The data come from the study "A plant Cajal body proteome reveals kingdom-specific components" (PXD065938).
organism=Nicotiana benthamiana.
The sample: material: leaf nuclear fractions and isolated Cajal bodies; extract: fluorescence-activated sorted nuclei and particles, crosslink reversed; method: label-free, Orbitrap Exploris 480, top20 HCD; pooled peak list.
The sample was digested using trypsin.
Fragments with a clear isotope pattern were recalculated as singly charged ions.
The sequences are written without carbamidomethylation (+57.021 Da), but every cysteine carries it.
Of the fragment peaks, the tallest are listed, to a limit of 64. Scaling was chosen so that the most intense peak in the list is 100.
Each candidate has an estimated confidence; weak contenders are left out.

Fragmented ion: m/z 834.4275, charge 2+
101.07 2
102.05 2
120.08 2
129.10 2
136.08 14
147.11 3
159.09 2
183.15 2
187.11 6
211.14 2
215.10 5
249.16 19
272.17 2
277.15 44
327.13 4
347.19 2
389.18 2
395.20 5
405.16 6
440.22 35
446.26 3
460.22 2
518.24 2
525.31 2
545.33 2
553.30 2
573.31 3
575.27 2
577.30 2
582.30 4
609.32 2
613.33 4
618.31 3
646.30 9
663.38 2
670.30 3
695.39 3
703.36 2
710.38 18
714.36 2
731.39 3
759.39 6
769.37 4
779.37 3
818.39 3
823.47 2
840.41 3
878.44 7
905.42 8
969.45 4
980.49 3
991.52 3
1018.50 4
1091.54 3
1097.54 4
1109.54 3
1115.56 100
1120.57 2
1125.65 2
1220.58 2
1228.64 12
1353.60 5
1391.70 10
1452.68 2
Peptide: IYYLPLSDEQVAEK
Confidence: 99%
PTMs: none
Chemical formula: C77H118N16O25
Bond coverage: 10 of 13
Observed mass: 1666.840 Da
Order taken from the database: I1-Y2, E9-Q10, A12-E13
Fragment ions:
101.07 2 immonium Q
102.05 2 immonium E
120.08 2 ?
129.10 2 y1-H2O+
136.08 14 immonium Y
147.11 3 y1+
159.09 2 ?
183.15 2 internal LP-CO
187.11 6 ?
211.14 2 internal LP
215.10 5 ?
249.16 19 a2+
272.17 2 ?
277.15 44 b2+
327.13 4 internal YY
347.19 2 y3+
389.18 2 ?
395.20 5 ?
405.16 6 ?
440.22 35 b3+
446.26 3 y4+
460.22 2 ?
518.24 2 ?
525.31 2 a4+
545.33 2 ?
553.30 2 b4+
573.31 3 ?
575.27 2 ?
577.30 2 ?
582.30 4 ?
609.32 2 ?
613.33 4 ?
618.31 3 ?
646.30 9 ?
663.38 2 ?
670.30 3 internal PLSDEQ
695.39 3 ?
703.36 2 y6+
710.38 18 ?
714.36 2 ?
731.39 3 ?
759.39 6 ?
769.37 4 y13-NH3++
779.37 3 ?
818.39 3 y7+
823.47 2 ?
840.41 3 ?
878.44 7 ?
905.42 8 y8+
969.45 4 ?
980.49 3 ?
991.52 3 ?
1018.50 4 y9+
1091.54 3 ?
1097.54 4 y10-H2O+
1109.54 3 ?
1115.56 100 y10+
1120.57 2 ?
1125.65 2 ?
1220.58 2 ?
1228.64 12 y11+
1353.60 5 ?
1391.70 10 y12+
1452.68 2 ?